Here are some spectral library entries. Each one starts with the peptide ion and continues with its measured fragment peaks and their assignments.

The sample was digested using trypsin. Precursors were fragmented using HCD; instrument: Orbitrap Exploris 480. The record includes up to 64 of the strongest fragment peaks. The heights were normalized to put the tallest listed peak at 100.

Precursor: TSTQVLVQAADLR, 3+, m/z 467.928
101.0708=21 imm. Q,
102.0548=6,
104.0527=23,
110.0712=7,
120.0807=100,
129.1022=28,
130.0862=8,
136.0756=54,
138.0547=18,
141.0658=7,
147.1128=19,
155.0813=7,
159.0766=10,
160.0790=10,
175.1188=16 y1,
186.1231=7,
187.0709=13,
187.1438=18,
189.0870=6 b2,
197.1275=6,
201.1239=6,
202.0533=6,
205.1004=6,
215.1387=18,
228.1346=7,
230.1133=7,
243.1340=9,
244.1652=24,
249.1593=28,
277.1537=6,
278.1138=6,
288.2028=47 y2,
328.1804=15 y6-H2O++,
391.2363=7,
400.1818=6 b4-H2O,
401.2310=6,
403.2206=7,
418.1903=8 b4,
428.2879=7,
430.2801=7,
436.7480=17,
474.2663=15 y4,
499.2494=7 b5-H2O,
517.2616=18 b5,
528.2552=8,
529.3385=8,
545.3035=49 y5,
594.3281=6,
612.3364=6 b6-H2O,
619.3819=7,
630.3422=11 b6,
656.3391=16 y6-NH3,
658.3900=35,
673.3624=38 y6,
676.4043=7,
693.3569=25,
715.4491=9,
718.4133=21,
747.4486=7,
772.4508=23,
773.4329=6,
787.4348=46,
822.3902=9,
1054.5344=8
Match probability: 99%

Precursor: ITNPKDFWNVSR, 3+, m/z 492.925
102.0549=15,
104.0527=21,
110.0713=9,
120.0807=47 imm. F,
129.1021=47,
130.0862=10,
136.0753=8,
143.1175=13,
147.1127=21,
157.0971=8,
157.1333=24,
159.0922=8 imm. W,
169.1331=7,
175.1187=19 y1,
185.0922=8,
185.1645=59,
187.1443=13 a2,
191.1173=11,
197.1283=22 b2-H2O,
199.1803=39,
201.1241=8,
213.1596=24,
215.1387=20 b2,
227.1757=17,
233.1329=9,
267.1089=6,
294.1806=9,
359.8785=7,
380.1943=13,
421.2386=11,
426.2203=7,
427.2194=12,
472.2396=15,
475.2619=13 y4,
479.2611=7,
526.2645=7 y8++,
539.3130=29,
542.2480=7,
546.2861=11,
574.7966=24 y9++,
582.8285=12,
594.2889=14,
613.2833=9,
619.3006=9,
631.8127=7 y10++,
647.3176=8,
656.3618=33,
659.3486=19,
661.3167=33,
682.3448=10 y11++,
682.8365=7,
709.3146=43,
724.3121=7,
725.4095=7,
742.3275=13,
756.3754=8,
758.4205=36,
759.4076=24,
766.3740=11,
774.3983=100,
822.3817=6,
853.4095=22,
887.4837=10,
923.4350=17 y7
Match probability: 99%